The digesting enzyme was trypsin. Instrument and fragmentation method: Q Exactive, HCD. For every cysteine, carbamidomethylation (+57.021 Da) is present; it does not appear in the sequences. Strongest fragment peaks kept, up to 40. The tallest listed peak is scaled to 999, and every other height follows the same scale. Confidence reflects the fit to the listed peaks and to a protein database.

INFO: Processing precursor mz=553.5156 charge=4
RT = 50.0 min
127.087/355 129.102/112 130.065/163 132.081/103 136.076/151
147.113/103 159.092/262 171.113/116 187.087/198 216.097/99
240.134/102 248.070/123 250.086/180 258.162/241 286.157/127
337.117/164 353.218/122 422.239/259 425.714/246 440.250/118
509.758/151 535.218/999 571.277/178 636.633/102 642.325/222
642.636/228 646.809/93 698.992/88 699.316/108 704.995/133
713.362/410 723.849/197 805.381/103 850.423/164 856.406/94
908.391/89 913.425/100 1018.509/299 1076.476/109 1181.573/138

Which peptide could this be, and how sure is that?
VWTNTYHQYPAHAAFGGYK 0.99

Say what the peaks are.
129.102 y1-H2O; 136.076 Y immonium; 147.113 y1; 159.092 W immonium; 216.097 int TN; 258.162 a2; 286.157 b2; 425.714 y8²⁺; 509.758 y10²⁺; 642.325 y6; 642.636 y17³⁺; 646.809 y12-NH3²⁺; 713.362 y7; 723.849 y13²⁺; 805.381 y14²⁺; 850.423 y8; 1018.509 y10; 1181.573 y11

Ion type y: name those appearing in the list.
y1, y6, y7, y8, y10, y11, y13, y14 and y17.

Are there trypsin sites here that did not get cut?
Count: 0.